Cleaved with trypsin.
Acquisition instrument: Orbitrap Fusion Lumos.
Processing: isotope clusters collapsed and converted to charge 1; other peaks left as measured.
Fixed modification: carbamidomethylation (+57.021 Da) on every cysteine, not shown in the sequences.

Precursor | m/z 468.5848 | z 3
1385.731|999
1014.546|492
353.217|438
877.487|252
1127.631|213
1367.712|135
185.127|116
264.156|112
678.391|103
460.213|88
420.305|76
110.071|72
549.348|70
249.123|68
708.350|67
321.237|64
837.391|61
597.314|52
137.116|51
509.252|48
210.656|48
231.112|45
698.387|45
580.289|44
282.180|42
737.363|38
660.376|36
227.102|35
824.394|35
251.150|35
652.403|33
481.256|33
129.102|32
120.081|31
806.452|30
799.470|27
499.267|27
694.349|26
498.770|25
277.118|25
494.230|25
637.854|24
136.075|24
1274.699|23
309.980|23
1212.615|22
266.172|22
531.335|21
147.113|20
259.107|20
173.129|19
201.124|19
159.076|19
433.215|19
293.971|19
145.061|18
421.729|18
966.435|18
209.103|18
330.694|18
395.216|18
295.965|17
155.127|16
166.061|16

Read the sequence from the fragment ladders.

Neutral precursor mass: 1402.733 Da, from m/z 468.5848 at charge 3+.

In the y series, reading runs from the C-terminus and begins at water plus a proton (19.018):
y1 185.127: +166.109 = R(+10.01)
y2 321.237: +136.110 = K(+8.01)
y3 420.305: +99.068 = V
y4 549.348: +129.043 = E
y5 678.391: +129.043 = E
y6 806.452: +128.061 = Q
y7 877.487: +71.035 = A
y8 1014.546: +137.059 = H
y9 1127.631: +113.085 = L/I
y10 1274.699: +147.068 = F
Remaining mass between the last y ion and MH+: 129.04 = E

The peptide comes out as EFLHAQEEVK[Label:13C(6)15N(2)]R[Label:13C(6)15N(4)], calculated mass 1402.732 Da. Note that the steps do not separate L from I.

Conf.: 99%
Peak identities: [(110.071, "immonium H"), (120.081, "immonium F"), (185.127, "y1"), (209.103, "internal-HA"), (210.656, "y3++"), (249.123, "a2"), (251.150, "internal-LH"), (259.107, "b2-H2O"), (266.172, "y4-H2O++"), (277.118, "b2"), (321.237, "y2"), (330.694, "y5-H2O++"), (395.216, "y6-NH3++"), (420.305, "y3"), (498.770, "y8-H2O++"), (499.267, "y8-NH3++"), (509.252, "b4-H2O"), (531.335, "y4-H2O"), (549.348, "y4"), (580.289, "b5-H2O"), (637.854, "y10++"), (660.376, "y5-H2O"), (678.391, "y5"), (708.350, "b6-H2O"), (806.452, "y6"), (837.391, "b7-H2O"), (877.487, "y7"), (966.435, "b8-H2O"), (1014.546, "y8"), (1127.631, "y9"), (1274.699, "y10")]